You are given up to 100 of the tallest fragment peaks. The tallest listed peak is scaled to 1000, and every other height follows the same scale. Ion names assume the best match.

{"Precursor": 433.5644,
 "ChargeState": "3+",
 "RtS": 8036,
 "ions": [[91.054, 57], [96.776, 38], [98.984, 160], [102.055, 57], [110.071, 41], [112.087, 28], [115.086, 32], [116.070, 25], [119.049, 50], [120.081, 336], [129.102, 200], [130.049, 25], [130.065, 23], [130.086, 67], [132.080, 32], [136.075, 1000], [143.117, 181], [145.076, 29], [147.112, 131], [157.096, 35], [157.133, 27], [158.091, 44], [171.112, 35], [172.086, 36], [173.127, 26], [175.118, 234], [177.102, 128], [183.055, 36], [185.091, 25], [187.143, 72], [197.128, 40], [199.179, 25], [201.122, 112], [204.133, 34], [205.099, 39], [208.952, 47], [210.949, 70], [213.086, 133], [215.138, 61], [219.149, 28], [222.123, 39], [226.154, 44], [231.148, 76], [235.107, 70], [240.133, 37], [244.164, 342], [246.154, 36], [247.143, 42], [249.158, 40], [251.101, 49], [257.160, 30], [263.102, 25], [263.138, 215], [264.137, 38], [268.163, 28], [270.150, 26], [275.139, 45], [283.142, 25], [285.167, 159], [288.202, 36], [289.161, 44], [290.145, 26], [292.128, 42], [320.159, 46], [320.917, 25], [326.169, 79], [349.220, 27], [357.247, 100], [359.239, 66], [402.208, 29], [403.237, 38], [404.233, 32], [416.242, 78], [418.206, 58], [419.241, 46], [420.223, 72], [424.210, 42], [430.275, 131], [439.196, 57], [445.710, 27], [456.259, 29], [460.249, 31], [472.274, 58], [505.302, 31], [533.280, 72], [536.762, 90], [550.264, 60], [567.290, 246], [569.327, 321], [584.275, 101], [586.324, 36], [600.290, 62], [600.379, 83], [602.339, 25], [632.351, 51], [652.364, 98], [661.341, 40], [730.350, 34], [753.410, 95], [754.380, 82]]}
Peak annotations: 120.081 = b2-18^2; 129.102 = y1-18; 130.086 = y1-17; 136.075 = imm. Y; 147.112 = y1; 226.154 = y2-18; 240.133 = b2-17; 244.164 = y2; 257.160 = b2; 285.167 = y5^2; 326.169 = PDL internal; 357.247 = y3; 402.208 = b3-18; 420.223 = b3; 439.196 = QYF internal; 472.274 = y4; 550.264 = b4-17; 567.290 = b4; 569.327 = y5; 730.350 = b5
Ranked matches:
  KQYFYPDLPK | 99%
Modifications: none | Chemical formula: C64H91N13O16 | Theoretical neutral mass: 1297.6707 Da | Mass error: +0.5 ppm | Intensity explained: 43% | Bonds covered: 8 of 9 | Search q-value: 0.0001 | Stretches of unproven order: K1-Q2

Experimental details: Sample conditions: organism: Synechococcus; treatment: cyanophage infection. Digestion enzyme: trypsin. Peptides were fragmented with HCD and the spectra were recorded on Q Exactive.